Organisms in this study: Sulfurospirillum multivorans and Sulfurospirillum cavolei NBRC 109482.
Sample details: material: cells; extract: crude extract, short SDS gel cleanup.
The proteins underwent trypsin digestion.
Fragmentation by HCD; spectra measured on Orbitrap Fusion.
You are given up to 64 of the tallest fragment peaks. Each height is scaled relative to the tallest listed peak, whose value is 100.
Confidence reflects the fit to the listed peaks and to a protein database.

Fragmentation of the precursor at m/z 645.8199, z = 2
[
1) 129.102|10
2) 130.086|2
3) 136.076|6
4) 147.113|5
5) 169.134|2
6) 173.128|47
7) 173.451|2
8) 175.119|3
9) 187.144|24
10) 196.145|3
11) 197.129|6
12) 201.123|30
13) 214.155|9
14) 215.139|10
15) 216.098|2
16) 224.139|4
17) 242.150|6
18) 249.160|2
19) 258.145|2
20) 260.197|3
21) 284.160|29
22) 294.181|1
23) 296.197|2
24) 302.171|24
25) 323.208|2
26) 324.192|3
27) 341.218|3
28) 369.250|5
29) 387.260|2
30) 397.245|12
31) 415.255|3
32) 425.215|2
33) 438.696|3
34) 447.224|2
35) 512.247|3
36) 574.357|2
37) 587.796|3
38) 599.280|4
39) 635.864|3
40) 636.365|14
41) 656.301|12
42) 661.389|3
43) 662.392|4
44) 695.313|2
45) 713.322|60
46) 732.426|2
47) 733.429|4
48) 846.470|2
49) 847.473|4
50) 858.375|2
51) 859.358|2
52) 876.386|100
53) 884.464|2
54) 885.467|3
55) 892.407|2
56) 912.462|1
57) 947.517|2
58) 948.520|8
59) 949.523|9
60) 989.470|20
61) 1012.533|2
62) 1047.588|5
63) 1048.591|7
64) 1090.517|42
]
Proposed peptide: TVTIYGGSSYSR
Assignment confidence: 0.99
Calculated mass: 1289.6252 Da
Mass error: +0.1 ppm
Bonds covered: 9 of 11
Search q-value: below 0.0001
Species: Sulfurospirillum multivorans
Precursor neutral mass: 1289.625 Da
Order not fixed by the main ion series: T1-V2, Y10-S11
Annotated peaks: 136.076: imm(Y), 173.128: a2, 175.119: y1, 187.144: int. TI-CO, 197.129: int. TI-H2O, 201.123: b2, 215.139: int. TI, 284.160: b3-H2O, 302.171: b3, 387.260: a4, 397.245: b4-H2O, 415.255: b4, 425.215: y3, 438.696: y8 2+, 512.247: y4, 599.280: y5, 656.301: y6, 695.313: y7-H2O, 713.322: y7, 858.375: y8-H2O, 859.358: y8-NH3, 876.386: y8, 989.470: y9, 1090.517: y10